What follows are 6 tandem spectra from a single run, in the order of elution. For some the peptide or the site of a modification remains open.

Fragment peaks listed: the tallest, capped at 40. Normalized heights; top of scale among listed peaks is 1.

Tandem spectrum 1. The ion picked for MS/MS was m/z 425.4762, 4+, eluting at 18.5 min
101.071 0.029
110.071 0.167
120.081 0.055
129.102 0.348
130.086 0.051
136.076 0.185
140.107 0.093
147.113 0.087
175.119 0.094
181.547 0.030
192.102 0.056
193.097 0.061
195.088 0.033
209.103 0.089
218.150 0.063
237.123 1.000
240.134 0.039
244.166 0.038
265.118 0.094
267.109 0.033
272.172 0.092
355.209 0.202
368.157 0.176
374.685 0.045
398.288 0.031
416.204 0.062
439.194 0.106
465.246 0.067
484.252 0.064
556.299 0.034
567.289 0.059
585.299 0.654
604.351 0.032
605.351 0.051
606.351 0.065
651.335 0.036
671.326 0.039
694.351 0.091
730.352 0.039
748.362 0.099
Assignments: y1 +R at 175.119, y2 +P at 272.172, y4 +FH at 556.299, y5 +D at 671.326, b2-H2O at 240.134, b4-NH3++ at 192.102, Imm-H at 110.071, Imm-F at 120.081
Candidates, best first:
* KEAALHGHK(prop)DFHPR: 30%
* anything else: 70%
Observed mass: 1697.876 Da

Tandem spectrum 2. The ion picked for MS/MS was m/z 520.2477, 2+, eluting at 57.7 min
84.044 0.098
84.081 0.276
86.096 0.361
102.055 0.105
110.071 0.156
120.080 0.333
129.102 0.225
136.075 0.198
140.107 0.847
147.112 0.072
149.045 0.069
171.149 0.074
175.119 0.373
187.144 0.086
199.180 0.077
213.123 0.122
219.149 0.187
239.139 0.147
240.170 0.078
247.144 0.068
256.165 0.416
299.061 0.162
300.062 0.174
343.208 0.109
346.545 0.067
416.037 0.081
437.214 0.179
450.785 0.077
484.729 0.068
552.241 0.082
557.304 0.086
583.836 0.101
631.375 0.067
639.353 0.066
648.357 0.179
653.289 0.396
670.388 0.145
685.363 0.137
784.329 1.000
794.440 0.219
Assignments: y1 +R at 175.119, y3 +FD at 437.214, y4 +D at 552.241, y5 +T at 653.289, y6 +M at 784.329, y7++ +K(prop) at 484.729, b2 +AK(prop) at 256.165, b2-NH3 at 239.139, Imm-F at 120.080
Candidates, best first:
* AK(prop)MTDFDR: 90%
Modified residues: propionylation on K2
Explained intensity: 39%
Protein: Large ribosomal subunit protein eL14 (RPL14, P50914)
Observed mass: 1038.481 Da
Order not shown by the fragments: F6-D7

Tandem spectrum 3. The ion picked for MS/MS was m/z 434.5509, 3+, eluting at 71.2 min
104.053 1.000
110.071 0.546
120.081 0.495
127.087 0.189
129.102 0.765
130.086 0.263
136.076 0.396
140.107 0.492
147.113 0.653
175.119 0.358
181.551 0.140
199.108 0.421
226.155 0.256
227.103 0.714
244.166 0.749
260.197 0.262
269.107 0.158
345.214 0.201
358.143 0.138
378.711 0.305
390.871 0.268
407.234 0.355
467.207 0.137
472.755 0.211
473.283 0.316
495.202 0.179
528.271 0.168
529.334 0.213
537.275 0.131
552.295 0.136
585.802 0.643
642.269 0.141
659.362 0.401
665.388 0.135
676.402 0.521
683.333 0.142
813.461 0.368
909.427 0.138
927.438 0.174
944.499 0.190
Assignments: y1 +K at 147.113, y2 +P at 244.166, y3 +T at 345.214, y4 +K(prop) at 529.334, y5 +F at 676.402, y6 +H at 813.461, y6++ at 407.234, y7 +M at 944.499, y7++ at 472.755, y8++ +E at 537.275, y9++ +P at 585.802, y9+++ at 390.871, b3 +MPE at 358.143, y1-H2O at 129.102, y1-NH3 at 130.086, y2-H2O at 226.155, y8-H2O++ at 528.271, TP internal at 199.108, PE internal at 227.103, MH internal at 269.107, PEMH internal at 495.202, PEMHF internal at 642.269, Imm-M at 104.053, Imm-H at 110.071, Imm-F at 120.081
Candidates, best first:
* MPEMHFK(prop)TPK: 90%
Modified residues: propionylation on K7
Explained intensity: 72%
Protein: Neuroblast differentiation-associated protein AHNAK (AHNAK, Q09666)
Observed mass: 1300.631 Da
Order not shown by the fragments: none

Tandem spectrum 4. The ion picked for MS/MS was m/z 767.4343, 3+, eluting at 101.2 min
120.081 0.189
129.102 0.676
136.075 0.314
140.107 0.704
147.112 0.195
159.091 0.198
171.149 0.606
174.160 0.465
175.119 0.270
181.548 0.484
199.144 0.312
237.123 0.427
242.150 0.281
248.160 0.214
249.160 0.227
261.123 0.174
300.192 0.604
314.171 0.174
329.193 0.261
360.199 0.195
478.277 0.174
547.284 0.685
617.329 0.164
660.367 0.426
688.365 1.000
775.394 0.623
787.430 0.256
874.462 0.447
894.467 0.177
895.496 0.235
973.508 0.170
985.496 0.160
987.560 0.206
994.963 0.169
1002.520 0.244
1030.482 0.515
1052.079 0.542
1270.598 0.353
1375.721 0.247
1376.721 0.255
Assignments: y1 +K at 147.112, y2 +T at 248.160, y6 at 547.284, y7 +I at 660.367, y8 +D at 775.394, y9 +V at 874.462, y10 +Q at 1002.520, y13 +PYI at 1375.721, y13++ at 688.365, b2 +VV at 199.144, y1-H2O at 129.102, y5-NH3++ at 237.123, y10-NH3 at 985.496, a2 at 171.149, a3 at 300.192, IQ internal at 242.150, PY internal at 261.123, EK(prop) internal at 314.171, Imm-Y at 136.075, y13 isotope at 1376.721
Candidates, best first:
* VVEK(prop)K(prop)TKPYIQVDIGGGQTK: 15%
* VVEKK(prop)TK(prop)PYIQVDIGGGQTK: 10%
* VVEK(prop)KTK(prop)PYIQVDIGGGQTK: 10%
* anything else: 65%
Too few site-determining ions to place the modification firmly.
Observed mass: 2299.281 Da

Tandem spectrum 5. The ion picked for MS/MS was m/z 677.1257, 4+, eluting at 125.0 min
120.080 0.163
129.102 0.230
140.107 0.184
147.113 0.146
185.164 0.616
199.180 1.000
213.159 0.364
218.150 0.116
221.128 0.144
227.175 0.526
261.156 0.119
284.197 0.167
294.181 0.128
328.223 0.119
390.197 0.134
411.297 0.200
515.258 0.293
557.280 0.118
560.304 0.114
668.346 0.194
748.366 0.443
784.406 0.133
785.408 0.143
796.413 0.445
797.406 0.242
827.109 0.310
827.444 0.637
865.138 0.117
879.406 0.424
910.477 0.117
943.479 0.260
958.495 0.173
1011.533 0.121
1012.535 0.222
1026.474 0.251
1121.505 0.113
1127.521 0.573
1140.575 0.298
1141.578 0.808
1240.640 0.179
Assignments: y1 +K at 147.113, y2 +A at 218.150, y23+++ at 827.109, b2 +IL at 227.175, b3 +G at 284.197, y1-H2O at 129.102, y9-NH3 at 1026.474, y18-NH3++ at 1012.535, a2 at 199.180, LLT internal at 328.223, Imm-F at 120.080, y23+++ isotope at 827.444
Candidates, best first:
* ILGPGLNK(prop)AGKFPSLLTHNENMVAK: 15%
* ILGPGLNKAGK(prop)FPSLLTHNENMVAK: 10%
* anything else: 75%
Too few site-determining ions to place the modification firmly.
Observed mass: 2704.474 Da

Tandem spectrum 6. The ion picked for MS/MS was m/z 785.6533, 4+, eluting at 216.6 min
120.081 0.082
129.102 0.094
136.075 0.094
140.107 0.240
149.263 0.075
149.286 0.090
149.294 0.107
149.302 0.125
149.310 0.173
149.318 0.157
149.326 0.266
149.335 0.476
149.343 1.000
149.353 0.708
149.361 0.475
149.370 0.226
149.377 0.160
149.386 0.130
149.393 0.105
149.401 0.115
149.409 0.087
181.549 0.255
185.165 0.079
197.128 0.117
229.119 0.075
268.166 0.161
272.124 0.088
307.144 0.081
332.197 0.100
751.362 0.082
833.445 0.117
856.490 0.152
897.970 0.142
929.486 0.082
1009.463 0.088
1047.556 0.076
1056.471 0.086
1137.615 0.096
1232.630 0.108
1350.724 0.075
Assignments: y10 at 1137.615, y12 +NV at 1350.724, y14++ +K(prop)M at 833.445, y15++ +E at 897.970, a2 at 129.102, Imm-F at 120.081
Candidates, best first:
* VGEATETALTC(cam)LVEK(prop)MNVFDTELKGLSK: 40%
* anything else: 60%
Observed mass: 3138.584 Da

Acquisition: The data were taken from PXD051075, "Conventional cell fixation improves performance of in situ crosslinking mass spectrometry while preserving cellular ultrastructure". Organisms in this study: Escherichia coli and Homo sapiens. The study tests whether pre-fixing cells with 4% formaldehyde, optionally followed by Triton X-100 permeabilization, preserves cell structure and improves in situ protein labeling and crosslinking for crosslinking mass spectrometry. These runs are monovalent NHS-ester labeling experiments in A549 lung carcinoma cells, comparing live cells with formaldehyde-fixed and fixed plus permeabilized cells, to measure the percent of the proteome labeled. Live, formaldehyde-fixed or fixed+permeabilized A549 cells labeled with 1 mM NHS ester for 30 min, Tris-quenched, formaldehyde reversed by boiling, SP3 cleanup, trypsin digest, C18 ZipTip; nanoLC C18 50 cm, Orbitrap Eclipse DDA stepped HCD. Sample conditions: strain: A549; material: cells; treatment: 4% formaldehyde fixation; dose: 1 mM labeling reagent; time: 30 min labeling; medium: Ham's F-12K with 10% FBS. Protease: trypsin. For these measurements the instrument was Orbitrap Eclipse and fragmentation was done by HCD.